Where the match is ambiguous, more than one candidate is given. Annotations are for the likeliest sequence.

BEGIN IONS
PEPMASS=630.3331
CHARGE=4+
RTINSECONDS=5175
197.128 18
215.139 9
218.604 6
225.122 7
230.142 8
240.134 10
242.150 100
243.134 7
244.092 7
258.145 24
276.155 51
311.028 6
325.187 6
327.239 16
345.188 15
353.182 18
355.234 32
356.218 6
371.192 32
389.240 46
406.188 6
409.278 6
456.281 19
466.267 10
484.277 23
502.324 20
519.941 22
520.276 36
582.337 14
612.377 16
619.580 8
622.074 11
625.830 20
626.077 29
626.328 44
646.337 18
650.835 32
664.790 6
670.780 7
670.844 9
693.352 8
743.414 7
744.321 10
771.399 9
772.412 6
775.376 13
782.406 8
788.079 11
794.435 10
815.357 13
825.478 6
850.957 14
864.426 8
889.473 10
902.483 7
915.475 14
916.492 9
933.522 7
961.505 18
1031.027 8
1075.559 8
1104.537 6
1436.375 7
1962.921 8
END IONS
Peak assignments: 230.142 y(4)++; 345.188 y(6)++ +TE; 1104.537 y(10)+; 650.835 y(12)++ +PV; 519.941 y(14)+++ +TR; 788.079 y(22)+++; 612.377 b(6)+; 961.505 b(9)+ +YGE; 743.414 b(14)++; 850.957 b(16)++ +TN; 915.475 b(17)++ +E; 625.830 precursor-H2O++++; 626.077 precursor-NH3++++; 242.150 AIG internal; 520.276 y(14)+++ isotope; 626.328 precursor-NH3++++ isotope
Shortlist:
1. RLTAIGYGETRPVATNETEAGRR	90%
Molecular formula: C105H176N36O36
Theoretical neutral mass: 2517.3048 Da
Error: -0.6 ppm
Matched intensity: 39%
From protein: OmpA family protein (CT1353, Q8KCR0)
Neutral mass: 2517.303 Da
Order not shown by the fragments: L2-G6, Y7-E9, T10-R11, P12-V13, T15-N16, T18-E19, A20-R23

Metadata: This sample is of Chlorobaculum tepidum TLS origin. Sample conditions: material: whole cell lysate; time: 20 hours post incubation. Protein cleavage by trypsin. Fragmentation = HCD.